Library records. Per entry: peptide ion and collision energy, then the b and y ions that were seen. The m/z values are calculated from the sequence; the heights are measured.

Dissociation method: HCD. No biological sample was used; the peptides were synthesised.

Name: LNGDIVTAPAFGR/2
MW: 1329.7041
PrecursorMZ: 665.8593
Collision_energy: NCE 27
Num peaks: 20
175.119 1 y1
228.134 16 b2
232.140 3 y2
285.156 5 b3
379.209 2 y3
400.183 31 b4
450.246 3 y4
513.267 10 b5
547.299 49 y5
609.317 1 y12²⁺
612.335 5 b6
618.336 30 y6
713.383 1 b7
719.383 100 y7
784.420 3 b8
818.452 89 y8
931.536 23 y9
1046.563 8 y10
1103.584 29 y11
1217.627 3 y12

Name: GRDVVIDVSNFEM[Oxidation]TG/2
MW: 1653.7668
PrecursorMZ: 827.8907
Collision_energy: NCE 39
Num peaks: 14
177.087 11 y2
214.130 4 b2
324.122 10 y3
329.157 19 b3
428.225 9 b4
527.294 26 b5
601.812 5 b11²⁺
640.378 18 b6
755.405 100 b7
854.473 13 b8
941.505 6 b9
1055.548 29 b10
1202.616 4 b11
1331.659 7 b12

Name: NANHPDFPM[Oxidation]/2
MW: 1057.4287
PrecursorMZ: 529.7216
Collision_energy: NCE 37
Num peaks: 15
166.053 35 y1
186.087 8 b2
263.106 100 y2
300.130 4 b3
325.138 1 b6²⁺
398.672 1 b7²⁺
410.174 4 y3
437.182 33 y7²⁺
437.189 33 b4
534.242 2 b5
622.254 3 y5
649.269 26 b6
759.313 1 y6
796.337 23 b7
873.356 1 y7